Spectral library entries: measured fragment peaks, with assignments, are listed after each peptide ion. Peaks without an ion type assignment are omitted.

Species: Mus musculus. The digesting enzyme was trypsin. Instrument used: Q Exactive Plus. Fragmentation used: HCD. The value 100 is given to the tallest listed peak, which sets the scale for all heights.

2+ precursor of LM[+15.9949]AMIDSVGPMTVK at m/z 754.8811
129.103 (12) (y1-H2O+)
130.087 (11) (y1-NH3+)
147.113 (17) (y1+)
191.085 (7) (int(M[+15.9949]A-CO))
197.129 (24) (b2-CH4SO+)
203.085 (4) (int(AM))
219.080 (19) (int(M[+15.9949]A))
246.182 (7) (y2+)
261.127 (72) (b2+)
268.167 (10) (b3-CH4SO+)
286.123 (4) (int(GPM))
314.155 (4) (b3-H2O+)
316.172 (5) (int(AMI))
332.165 (100) (b3+)
347.229 (11) (y3+)
350.121 (13) (int(M[+15.9949]AM))
399.208 (4) (b4-CH4SO+)
435.211 (11) (a4+)
463.205 (30) (b4+)
575.323 (23) (y5+)
632.346 (64) (y6+)
722.882 (13) (precursor-CH4SO++)
731.415 (18) (y7+)
818.446 (38) (y8+)
915.459 (4) (y9-H2O+)
933.473 (74) (y9+)
1046.557 (63) (y10+)
1177.599 (39) (y11+)
1248.638 (98) (y12+)
ID confidence: firm, 99%